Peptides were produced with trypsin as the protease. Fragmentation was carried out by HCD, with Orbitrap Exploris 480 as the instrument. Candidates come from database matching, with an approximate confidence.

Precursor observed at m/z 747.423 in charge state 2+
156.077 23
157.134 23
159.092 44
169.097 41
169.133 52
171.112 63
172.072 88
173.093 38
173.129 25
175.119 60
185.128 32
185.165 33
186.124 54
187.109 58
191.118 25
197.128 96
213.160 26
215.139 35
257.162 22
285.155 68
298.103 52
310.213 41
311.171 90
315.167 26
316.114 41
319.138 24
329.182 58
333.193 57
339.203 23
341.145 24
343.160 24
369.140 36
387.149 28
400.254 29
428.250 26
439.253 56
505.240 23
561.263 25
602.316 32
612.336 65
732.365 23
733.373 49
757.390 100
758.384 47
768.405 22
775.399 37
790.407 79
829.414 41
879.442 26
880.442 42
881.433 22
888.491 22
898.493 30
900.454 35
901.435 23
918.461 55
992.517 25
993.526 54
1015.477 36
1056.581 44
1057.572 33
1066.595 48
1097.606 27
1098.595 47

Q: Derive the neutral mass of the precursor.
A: 1492.831 Da; that is (m/z − 1.00728) times 2.

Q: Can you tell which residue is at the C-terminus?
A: Residue: histidine (H).

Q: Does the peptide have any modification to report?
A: No, none to report.

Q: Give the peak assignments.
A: y1 +H at 156.08, y2 +Y at 319.14, y4 +LE at 561.26, y6 +PV at 757.39, y9 +PVI at 1066.60, b2 +LT at 215.14, b3 +N at 329.18, b4 +V at 428.25, b2-H2O at 197.13, b3-H2O at 311.17, a4 at 400.25

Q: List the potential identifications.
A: LTNVPVIPVLEYH (99%)

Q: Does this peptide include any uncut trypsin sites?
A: Missed cleavages: none.

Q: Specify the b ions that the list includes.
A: b2, b3 and b4.